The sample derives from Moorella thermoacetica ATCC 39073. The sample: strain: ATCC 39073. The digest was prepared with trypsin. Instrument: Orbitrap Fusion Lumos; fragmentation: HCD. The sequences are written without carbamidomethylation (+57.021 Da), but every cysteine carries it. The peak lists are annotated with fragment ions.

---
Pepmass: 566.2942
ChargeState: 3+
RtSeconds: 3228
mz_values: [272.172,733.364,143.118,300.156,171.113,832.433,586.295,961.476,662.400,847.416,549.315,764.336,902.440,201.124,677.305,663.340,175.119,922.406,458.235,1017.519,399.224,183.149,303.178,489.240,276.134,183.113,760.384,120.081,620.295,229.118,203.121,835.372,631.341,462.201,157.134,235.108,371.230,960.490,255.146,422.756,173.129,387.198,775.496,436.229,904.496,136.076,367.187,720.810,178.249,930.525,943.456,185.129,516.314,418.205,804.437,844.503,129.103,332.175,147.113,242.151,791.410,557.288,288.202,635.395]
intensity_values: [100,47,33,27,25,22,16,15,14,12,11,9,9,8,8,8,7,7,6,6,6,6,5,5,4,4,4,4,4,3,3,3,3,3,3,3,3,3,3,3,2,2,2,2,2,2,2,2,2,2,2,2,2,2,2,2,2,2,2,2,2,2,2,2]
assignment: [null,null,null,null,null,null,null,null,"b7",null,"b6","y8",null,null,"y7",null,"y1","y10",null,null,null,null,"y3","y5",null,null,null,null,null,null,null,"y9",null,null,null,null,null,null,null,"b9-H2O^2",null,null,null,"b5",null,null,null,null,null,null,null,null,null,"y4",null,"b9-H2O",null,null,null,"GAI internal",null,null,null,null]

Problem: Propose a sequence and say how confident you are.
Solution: IHGGAIIISASGMADAGR - fairly high
Further peaks fit a co-eluting peptide: GLEVFQADPR (2+), giving b2 171.113, y2 272.172, b3 300.156, y3 387.198, b4 399.224, y4 458.235, y5 586.295, y6 733.364, y7 832.433, y8 961.476